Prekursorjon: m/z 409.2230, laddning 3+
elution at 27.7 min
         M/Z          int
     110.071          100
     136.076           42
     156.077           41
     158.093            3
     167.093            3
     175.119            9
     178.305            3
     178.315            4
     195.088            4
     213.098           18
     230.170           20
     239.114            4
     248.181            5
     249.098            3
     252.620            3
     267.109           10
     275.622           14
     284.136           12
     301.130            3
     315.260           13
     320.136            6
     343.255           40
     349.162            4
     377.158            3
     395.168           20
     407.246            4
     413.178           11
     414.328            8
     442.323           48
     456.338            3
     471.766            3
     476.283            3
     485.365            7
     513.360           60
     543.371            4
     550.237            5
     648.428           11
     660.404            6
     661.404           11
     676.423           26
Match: [TMT6plex]-LVAYHEAGH - 0.99
Mods: a TMT 6/10/11-plex tag on the N-terminus
Elemental formula: C53[13C]4H85N14[15N]O15
Precursor mass error: +1.4 ppm
Backbone bonds with an ion: 8 of 8
Cleavage: one end was not made by the enzyme
Peaks accounted for: 156.077 = y1 +H, 213.098 = y2 +G, 284.136 = y3 +A, 413.178 = y4 +E, 550.237 = y5 +H, 275.622 = y5^2, 343.255 = b1 +[TMT6plex]-L, 442.323 = b2 +V, 513.360 = b3 +A, 676.423 = b4 +Y, 407.246 = b5^2 +H, 471.766 = b6^2 +E, 195.088 = y2-H2O, 395.168 = y4-H2O, 315.260 = a1, 414.328 = a2, 485.365 = a3, 648.428 = a4, 239.114 = int. HE-CO, 249.098 = int. HE-H2O, 267.109 = int. HE, 301.130 = int. YH, 110.071 = imm(H), 136.076 = imm(Y), 230.170 = tag ion

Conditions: Derived from Arabidopsis thaliana. The sample was digested using trypsin. MS2 spectra: HCD, acquired on Orbitrap Fusion Lumos.